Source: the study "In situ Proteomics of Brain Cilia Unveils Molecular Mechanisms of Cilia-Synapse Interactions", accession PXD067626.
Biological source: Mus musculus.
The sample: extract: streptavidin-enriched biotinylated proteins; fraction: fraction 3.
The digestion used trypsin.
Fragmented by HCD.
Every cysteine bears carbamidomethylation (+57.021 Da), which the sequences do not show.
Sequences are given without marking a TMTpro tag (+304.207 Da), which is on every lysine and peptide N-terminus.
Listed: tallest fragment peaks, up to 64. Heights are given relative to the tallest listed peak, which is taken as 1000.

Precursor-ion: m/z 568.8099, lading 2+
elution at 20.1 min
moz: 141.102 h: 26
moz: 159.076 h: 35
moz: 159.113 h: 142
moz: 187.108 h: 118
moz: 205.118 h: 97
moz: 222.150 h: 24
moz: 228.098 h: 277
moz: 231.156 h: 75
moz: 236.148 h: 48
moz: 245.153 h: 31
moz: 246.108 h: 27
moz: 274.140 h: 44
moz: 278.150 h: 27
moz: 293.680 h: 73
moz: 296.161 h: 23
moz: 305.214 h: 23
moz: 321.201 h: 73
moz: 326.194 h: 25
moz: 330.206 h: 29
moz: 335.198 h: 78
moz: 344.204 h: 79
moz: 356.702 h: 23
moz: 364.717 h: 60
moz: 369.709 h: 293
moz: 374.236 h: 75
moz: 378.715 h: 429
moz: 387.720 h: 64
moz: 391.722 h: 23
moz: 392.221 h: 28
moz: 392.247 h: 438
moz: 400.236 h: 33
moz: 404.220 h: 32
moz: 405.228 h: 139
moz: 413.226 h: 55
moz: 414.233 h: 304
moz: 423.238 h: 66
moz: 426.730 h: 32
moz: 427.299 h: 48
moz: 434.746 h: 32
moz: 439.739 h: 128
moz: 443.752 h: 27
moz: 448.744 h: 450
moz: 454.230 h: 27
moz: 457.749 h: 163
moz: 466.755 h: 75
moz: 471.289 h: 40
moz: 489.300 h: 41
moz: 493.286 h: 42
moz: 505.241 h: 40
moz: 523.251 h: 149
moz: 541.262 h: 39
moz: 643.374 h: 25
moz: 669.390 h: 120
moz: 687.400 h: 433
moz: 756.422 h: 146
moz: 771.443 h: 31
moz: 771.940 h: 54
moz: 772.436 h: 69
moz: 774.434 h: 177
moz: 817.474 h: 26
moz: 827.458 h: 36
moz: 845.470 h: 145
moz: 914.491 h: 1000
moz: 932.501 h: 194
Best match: SPPTSASVS (confidence 0.99)
Modified residues: only the fixed ones
Monoisotopic mass: 1135.6046 Da
Backbone bonds with an ion: 6 of 8
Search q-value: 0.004
From protein: Tenascin-R (Tnr, Q8BYI9)
Residues: 493-501
Precursor neutral mass: 1135.605 Da
Order not fixed by the main ion series: P3-T4, V8-S9
Peaks accounted for: 914.491 = b7-H2O | 392.247 = b1 | 687.400 = b4 | 228.098 = internal SAS-H2O | 932.501 = b7 | 774.434 = b5 | 756.422 = b5-H2O | 845.470 = b6 | 669.390 = b4-H2O | 187.108 = y2-H2O | 205.118 = y2 | 274.140 = y3-H2O | 489.300 = b2 | 471.289 = b2-H2O | 541.262 = internal PPTSAS | 827.458 = b6-H2O | 159.076 = internal SA | 454.230 = internal PPTSA | 278.150 = internal PPT-H2O | 246.108 = internal SAS | 817.474 = a6 | 296.161 = internal PPT | 305.214 = cleaved tag